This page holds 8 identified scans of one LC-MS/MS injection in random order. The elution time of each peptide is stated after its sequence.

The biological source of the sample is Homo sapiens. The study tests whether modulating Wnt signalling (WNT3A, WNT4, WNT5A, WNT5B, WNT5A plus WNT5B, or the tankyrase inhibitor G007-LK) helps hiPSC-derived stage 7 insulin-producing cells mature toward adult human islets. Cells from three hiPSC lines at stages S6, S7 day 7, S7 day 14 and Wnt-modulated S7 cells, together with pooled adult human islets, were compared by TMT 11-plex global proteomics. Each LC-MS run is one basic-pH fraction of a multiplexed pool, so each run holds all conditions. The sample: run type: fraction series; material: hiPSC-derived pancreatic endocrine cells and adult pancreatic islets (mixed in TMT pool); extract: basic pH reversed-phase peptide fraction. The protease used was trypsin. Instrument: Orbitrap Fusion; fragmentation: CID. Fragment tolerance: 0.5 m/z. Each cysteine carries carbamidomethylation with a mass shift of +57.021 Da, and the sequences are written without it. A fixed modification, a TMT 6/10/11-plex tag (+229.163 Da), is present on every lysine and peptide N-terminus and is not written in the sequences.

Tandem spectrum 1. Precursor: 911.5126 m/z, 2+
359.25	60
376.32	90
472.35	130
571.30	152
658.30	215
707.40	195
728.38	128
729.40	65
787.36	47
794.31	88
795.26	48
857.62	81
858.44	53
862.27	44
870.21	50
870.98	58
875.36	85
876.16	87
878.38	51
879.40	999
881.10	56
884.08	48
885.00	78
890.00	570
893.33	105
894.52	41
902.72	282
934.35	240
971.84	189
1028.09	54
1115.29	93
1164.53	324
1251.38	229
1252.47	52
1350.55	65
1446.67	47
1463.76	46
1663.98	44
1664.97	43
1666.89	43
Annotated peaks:
376.32  y1
707.40  y4
794.31  y5
1164.53  y8
1251.38  y9
1350.55  y10
1463.76  y11
472.35  b2
571.30  b3
658.30  b4
1115.29  b8
902.72  precursor-H2O^2
795.26  y5 13C
1252.47  y9 13C
Best hit: ELVSPCLSPSFK
Assignment confidence: very strong
tR = 136.9 min

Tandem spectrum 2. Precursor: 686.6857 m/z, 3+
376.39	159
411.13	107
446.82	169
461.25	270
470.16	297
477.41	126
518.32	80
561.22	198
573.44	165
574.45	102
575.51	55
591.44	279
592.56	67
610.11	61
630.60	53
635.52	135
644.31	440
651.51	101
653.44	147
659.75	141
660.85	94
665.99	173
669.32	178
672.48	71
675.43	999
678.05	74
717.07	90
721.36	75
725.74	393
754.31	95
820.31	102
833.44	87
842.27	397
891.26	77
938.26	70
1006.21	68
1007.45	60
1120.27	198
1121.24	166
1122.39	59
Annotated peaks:
376.39  y1
477.41  y2
591.44  y3
754.31  y4
470.16  y6^2
669.32  y10^2
721.36  b4
820.31  b5
561.22  b8^2
842.27  b13^2
573.44  y3-H2O
644.31  b10-H2O^2
725.74  b11-H2O^2
592.56  y3 13C
Best hit: LCAM(+15.99)VADNPSYNTK
Assignment confidence: very strong
tR = 57.3 min

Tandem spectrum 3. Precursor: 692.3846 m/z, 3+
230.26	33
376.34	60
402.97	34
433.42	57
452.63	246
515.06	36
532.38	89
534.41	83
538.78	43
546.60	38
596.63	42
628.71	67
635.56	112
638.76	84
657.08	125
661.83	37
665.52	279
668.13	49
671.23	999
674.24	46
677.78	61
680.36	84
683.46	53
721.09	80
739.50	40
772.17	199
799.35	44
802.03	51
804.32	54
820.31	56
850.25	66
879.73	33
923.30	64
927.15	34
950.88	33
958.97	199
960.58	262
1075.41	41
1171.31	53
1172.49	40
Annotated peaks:
376.34  y1
433.42  y2
534.41  y3
635.56  y4
657.08  b9^2
721.09  b10^2
Best hit: LREM(+15.99)FGLYGQTTGK
Assignment confidence: very strong
tR = 86.5 min

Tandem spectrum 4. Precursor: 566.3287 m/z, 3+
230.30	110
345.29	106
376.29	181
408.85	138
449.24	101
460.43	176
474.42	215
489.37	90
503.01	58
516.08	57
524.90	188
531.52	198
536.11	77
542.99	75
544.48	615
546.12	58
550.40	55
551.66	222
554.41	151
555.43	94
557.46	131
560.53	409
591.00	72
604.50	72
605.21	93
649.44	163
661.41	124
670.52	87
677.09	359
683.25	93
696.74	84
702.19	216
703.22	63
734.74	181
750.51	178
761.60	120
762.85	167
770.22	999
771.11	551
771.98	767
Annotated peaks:
376.29  y1
489.37  y2
649.44  y3
750.51  y4
677.09  y7^2
345.29  b1
408.85  b3^2
474.42  b4^2
524.90  b5^2
661.41  b7^2
560.53  precursor-H2O^3
Best hit: DKNMTCIK
Assignment confidence: very strong
tR = 39.5 min

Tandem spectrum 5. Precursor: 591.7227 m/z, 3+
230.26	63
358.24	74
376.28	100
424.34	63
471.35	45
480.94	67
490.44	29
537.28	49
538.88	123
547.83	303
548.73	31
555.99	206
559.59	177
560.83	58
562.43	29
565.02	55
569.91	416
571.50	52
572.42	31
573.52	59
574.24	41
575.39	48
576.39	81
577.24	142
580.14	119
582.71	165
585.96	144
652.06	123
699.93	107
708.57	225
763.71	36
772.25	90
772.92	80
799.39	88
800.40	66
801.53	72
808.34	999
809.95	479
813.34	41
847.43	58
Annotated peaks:
376.28  y1
847.43  y3
424.34  y3^2
480.94  y4^2
537.28  y5^2
652.06  y7^2
708.57  y8^2
471.35  b2
813.34  b5
585.96  precursor-H2O^3
Best hit: QLTQLINKK
Assignment confidence: very strong
tR = 93.9 min

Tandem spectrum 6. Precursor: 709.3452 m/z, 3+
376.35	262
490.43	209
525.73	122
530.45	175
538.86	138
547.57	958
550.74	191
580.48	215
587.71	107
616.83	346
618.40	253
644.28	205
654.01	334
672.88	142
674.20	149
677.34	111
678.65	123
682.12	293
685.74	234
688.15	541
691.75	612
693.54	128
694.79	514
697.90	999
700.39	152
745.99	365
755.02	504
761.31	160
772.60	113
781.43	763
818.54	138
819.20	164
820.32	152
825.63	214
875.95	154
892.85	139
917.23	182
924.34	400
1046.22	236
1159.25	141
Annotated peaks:
376.35  y1
490.43  y2
547.57  y3
618.40  y4
644.28  b4
580.48  b8^2
654.01  b9^2
755.02  b11^2
819.20  b13^2
875.95  b14^2
745.99  b11-H2O^2
781.43  b12-H2O^2
Best hit: NNGESWELM(+15.99)DSAGNK
Assignment confidence: very strong
tR = 49.3 min

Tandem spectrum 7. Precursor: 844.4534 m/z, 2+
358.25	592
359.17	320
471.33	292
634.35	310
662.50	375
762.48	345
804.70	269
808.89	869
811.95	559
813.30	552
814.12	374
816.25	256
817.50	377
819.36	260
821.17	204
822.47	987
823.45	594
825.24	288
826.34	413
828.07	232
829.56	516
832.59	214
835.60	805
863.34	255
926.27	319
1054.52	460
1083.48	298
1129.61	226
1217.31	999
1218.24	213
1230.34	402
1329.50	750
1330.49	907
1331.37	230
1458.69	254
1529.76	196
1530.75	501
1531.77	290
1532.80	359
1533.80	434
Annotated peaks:
662.50  y6
825.24  y7
926.27  y8
1054.52  y9
1217.31  y10
1330.49  y11
358.25  b1
471.33  b2
634.35  b3
762.48  b4
863.34  b5
1083.48  b7
1230.34  b8
1329.50  b9
835.60  precursor-H2O^2
1218.24  y10 13C
1331.37  y11 13C
Best hit: QIYQTYGFVPSR
Assignment confidence: very strong
tR = 87.0 min

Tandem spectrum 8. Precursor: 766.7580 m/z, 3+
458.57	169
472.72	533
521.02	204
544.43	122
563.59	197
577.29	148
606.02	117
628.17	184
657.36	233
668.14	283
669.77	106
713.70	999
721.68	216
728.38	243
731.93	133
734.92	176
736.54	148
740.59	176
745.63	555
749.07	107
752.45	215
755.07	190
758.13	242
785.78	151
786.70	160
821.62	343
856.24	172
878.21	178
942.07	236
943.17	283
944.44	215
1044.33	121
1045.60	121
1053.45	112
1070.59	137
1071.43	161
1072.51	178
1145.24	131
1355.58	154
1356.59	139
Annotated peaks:
657.36  y6
728.38  y7
856.24  y8
1044.33  y10
1145.24  y11
577.29  b8^2
721.68  b11^2
785.78  b12^2
821.62  b13^2
878.21  b14^2
1053.45  b18-H2O^2
472.72  y9^2 or b6^2
628.17  b9^2 or y17^3
942.07  y17^2 or b15^2
943.17  y9 or b6
1355.58  y13 or b10
Best hit: GERELEPITTSQALQIAGR
Assignment confidence: very strong
tR = 97.1 min